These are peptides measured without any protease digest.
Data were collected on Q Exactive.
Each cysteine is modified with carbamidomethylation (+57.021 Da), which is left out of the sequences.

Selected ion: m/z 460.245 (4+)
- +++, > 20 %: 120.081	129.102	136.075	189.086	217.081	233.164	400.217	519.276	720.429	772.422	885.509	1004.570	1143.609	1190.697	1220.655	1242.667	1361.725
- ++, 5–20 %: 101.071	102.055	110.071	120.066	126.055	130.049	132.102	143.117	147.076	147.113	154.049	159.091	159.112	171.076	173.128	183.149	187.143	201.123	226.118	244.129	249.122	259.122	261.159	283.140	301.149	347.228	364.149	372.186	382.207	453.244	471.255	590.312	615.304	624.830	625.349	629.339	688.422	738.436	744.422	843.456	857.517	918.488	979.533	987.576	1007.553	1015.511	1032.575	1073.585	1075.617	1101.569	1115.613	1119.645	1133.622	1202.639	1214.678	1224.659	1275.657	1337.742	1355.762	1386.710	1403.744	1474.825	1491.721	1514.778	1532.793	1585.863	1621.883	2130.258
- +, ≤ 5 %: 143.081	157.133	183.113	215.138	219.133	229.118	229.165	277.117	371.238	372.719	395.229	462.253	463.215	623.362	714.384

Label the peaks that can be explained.
y1-H2O (102.055), y1 (120.066), Imm-F (120.081), Imm-W (159.091), a2 (189.086), y2-H2O (201.123), b2 (217.081), y2 (219.133), internal-GDK (301.149), y3 (347.228), b3 (364.149), internal-AGDK (372.186), internal-GDKV (400.217), y4 (462.253), y5 (519.276), y6 (590.312), b10++ (624.830), a9 (1073.585), b9 (1101.569), y12 (1361.725), y13 (1474.825), b13 (1491.721), y14 (1621.883)

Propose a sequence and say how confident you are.
SEFLGKRPWFAGDKVT, 99%